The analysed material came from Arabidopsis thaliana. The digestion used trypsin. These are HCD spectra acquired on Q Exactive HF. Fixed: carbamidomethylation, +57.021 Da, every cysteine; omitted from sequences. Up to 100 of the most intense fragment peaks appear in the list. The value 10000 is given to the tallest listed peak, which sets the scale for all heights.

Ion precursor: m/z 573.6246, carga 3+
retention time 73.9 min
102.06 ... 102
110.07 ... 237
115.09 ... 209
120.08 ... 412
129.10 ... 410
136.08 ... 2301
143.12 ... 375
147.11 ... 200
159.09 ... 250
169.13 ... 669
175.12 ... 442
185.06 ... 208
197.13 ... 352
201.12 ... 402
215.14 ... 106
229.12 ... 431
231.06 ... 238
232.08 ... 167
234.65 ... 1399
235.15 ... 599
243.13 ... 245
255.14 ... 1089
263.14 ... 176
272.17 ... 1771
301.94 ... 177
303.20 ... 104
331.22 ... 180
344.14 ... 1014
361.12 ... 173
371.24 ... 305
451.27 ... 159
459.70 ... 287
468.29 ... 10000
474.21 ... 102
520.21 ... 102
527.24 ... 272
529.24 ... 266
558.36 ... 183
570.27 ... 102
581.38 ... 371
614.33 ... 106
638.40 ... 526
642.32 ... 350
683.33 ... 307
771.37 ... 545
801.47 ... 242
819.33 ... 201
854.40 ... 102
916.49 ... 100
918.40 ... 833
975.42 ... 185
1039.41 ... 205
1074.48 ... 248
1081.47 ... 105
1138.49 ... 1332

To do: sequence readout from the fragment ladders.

The precursor is at m/z 573.6246, its charge is 3+, and its neutral mass is 1717.852 Da.

y series | from C-terminus | start H2O + H+ (19.018):
y1 175.12: +156.10 = R
y2 272.17: +97.05 = P
y3 371.24: +99.07 = V
y4 468.29: +97.05 = P
y5 581.38: +113.09 = L/I
y6 638.40: +57.02 = G
y7 801.47: +163.07 = Y
The last y ion falls 917.39 short of MH+, which corresponds to an unread stretch

b-ion series, N-terminus onward, starting at 1.007 (a proton):
b2 263.14: +262.13 = a gap that may be V + Y (this step gives no order)
b4 529.24: +266.10 = a gap that may be E + H (this step gives no order)
b5 642.32: +113.08 = L/I
b6 771.37: +129.05 = E
b7 918.40: +147.03 = M(+15.99)
b8 1081.47: +163.07 = Y
b9 1138.49: +57.02 = G

Together the steps give (262.13 Da)(266.10 Da)LEM[+15.9949]YGLPVPR, with each open stretch written as its mass. L stands for leucine or isoleucine, which have the same mass.

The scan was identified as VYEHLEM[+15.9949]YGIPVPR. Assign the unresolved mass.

VY accounts for the 262.13 gap (calc. 262.132).
EH accounts for the 266.10 gap (calc. 266.102).
Peptide mass: 1717.850 Da (calculated).

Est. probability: 99%
Matched peaks:
- y1 +R, 175.12
- y2 +P, 272.17
- y3 +V, 371.24
- y4 +P, 468.29
- y4 2+, 234.65
- y5 +I, 581.38
- y6 +G, 638.40
- y7 +Y, 801.47
- b2 +VY, 263.14
- b4 +EH, 529.24
- b5 +L, 642.32
- b6 +E, 771.37
- b7 +M[+15.9949], 918.40
- b7 2+, 459.70
- b8 +Y, 1081.47
- b9 +G, 1138.49
- y2-NH3, 255.14
- y4-NH3, 451.27
- b7-CH4SO, 854.40
- a2, 235.15
- a5, 614.33
- internal PV-CO, 169.13
- internal PV, 197.13
- internal LE-CO, 215.14
- internal LE, 243.13
- imm E, 102.06
- imm H, 110.07
- imm Y, 136.08